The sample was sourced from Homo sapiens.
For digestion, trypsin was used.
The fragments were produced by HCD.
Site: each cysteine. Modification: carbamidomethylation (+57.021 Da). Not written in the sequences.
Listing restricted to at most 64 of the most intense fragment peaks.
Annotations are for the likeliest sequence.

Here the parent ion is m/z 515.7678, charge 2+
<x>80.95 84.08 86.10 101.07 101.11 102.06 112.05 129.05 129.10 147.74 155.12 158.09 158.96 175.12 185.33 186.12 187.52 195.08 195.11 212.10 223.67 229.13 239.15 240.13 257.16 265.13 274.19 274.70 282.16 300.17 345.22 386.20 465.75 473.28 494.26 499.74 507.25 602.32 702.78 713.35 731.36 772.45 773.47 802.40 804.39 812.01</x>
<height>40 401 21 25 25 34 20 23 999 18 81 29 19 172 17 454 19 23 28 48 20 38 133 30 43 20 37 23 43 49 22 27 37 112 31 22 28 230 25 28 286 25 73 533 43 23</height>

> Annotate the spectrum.
84.08: Imm-K-NH3, 101.07: Imm-Q, 101.11: Imm-K, 102.06: Imm-E, 158.09: y1-NH3, 175.12: y1, 212.10: b2-NH3, 229.13: b2, 257.16: y2-NH3, 274.19: y2, 282.16: b3-H2O, 300.17: b3, 345.22: y3, 465.75: y8²⁺, 473.28: y4, 507.25: p-NH3²⁺, 602.32: y5, 713.35: y6-H2O, 731.36: y6, 802.40: y7

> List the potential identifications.
[Carbamyl]-GKAEEQAVR
How sure: 0.99
Not ruled out: none in contention

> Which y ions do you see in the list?
y1, y2, y3, y4, y5, y6, y7 and y8.

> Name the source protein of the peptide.
Plectin (PLEC, Q15149), residues 1814 to 1822.

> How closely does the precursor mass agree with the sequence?
Expected m/z 515.7674; deviation +0.7 ppm.